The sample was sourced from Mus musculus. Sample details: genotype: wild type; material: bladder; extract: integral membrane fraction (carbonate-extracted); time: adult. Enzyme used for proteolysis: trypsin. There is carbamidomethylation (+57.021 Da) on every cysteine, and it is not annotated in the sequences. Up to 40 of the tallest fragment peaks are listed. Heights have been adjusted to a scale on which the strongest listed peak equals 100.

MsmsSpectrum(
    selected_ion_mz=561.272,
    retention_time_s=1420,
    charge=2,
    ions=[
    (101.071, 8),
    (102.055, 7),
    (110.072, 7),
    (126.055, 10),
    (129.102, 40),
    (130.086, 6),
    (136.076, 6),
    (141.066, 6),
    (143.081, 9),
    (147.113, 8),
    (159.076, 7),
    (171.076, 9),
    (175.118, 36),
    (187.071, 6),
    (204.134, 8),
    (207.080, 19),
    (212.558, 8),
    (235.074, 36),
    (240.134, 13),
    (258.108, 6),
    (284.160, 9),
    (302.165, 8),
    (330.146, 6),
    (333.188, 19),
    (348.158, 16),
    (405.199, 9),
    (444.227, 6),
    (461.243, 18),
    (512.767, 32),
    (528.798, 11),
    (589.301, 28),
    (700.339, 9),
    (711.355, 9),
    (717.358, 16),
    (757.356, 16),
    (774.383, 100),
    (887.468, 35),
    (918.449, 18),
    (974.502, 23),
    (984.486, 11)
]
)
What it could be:
1) M(+15.99)SLGQQQSAR: 0.99
Formula: C43H76N16O17S | Bond coverage: 8 of 9 | From protein: LIM and cysteine-rich domains protein 1 (Lmcd1, Q8VEE1) | Taxon: Mus musculus | Precursor neutral mass: 1120.529 Da | Residues whose order the peaks leave open: S8-A9
Ion assignments: 101.071 imm Q | 141.066 int. SA-H2O | 159.076 int. SA | 171.076 b2-CH4SO | 175.118 y1 | 207.080 a2 | 235.074 b2 | 284.160 b3-CH4SO | 330.146 b3-H2O | 333.188 y3 | 348.158 b3 | 461.243 y4 | 589.301 y5 | 700.339 y6-NH3 | 717.358 y6 | 757.356 y7-NH3 | 774.383 y7 | 887.468 y8 | 974.502 y9